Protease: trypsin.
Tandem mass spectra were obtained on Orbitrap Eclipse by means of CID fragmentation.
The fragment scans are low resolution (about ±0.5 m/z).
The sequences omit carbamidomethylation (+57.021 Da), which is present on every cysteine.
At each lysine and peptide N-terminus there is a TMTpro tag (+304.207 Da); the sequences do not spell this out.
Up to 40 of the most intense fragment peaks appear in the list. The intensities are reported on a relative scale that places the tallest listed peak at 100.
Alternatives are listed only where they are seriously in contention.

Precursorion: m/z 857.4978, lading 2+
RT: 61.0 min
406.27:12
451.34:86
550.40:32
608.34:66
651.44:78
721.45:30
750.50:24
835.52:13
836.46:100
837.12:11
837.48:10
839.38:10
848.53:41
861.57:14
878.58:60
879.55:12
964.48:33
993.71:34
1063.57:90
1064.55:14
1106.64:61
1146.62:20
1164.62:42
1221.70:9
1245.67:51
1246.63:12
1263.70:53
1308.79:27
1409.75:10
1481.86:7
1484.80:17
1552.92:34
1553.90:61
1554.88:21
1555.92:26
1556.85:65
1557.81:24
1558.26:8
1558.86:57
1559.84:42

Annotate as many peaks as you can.
y1 +K (451.34), y2 +V (550.40), y3 +T (651.44), y4 +V (750.50), y5 +Q (878.58), y6 +D (993.71), y7 +I (1106.64), y8 +D (1221.70), y9 +S (1308.79), b1 +T (406.27), b3 +SD (608.34), b4 +I (721.45), b5 +D (836.46), b6 +Q (964.48), b7 +V (1063.57), b8 +T (1164.62), b9 +V (1263.70), y5-NH3 (861.57), b8-H2O (1146.62), b9-H2O (1245.67), prec-H2O 2+ (848.53), y5 isotope (879.55), b7 isotope (1064.55)

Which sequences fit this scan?
* TSDIDQVTVK (confidence 99%)

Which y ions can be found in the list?
y1, y2, y3, y4, y5, y6, y7, y8 and y9.

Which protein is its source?
Protein YobA (KY5_3983, A0A291QBC0), residues 633 to 642.